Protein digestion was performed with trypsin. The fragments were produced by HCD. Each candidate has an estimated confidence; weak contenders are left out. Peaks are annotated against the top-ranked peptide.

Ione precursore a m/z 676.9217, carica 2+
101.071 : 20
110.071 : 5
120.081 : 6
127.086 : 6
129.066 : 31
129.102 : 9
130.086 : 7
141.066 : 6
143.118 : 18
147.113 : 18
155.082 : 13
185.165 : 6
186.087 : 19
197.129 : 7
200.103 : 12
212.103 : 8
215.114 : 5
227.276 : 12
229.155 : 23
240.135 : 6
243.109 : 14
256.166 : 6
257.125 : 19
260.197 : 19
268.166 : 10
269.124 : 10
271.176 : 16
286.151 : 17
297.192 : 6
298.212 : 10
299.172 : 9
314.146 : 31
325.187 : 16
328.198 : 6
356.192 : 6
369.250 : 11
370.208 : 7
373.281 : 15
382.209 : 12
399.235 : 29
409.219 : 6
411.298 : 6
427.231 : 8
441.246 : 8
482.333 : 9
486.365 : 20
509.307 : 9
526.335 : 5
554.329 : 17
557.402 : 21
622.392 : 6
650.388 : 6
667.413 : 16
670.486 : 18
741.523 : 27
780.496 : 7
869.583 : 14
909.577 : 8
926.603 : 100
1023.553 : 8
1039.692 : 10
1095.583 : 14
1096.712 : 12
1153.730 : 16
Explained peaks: 101.07 (Q immonium); 129.10 (y1-H2O); 130.09 (y1-NH3); 147.11 (y1); 260.20 (y2); 373.28 (y3); 486.37 (y4)
Interpretation: VRQLADSPLLIK 0.35 or QAVVNQARILLK 0.25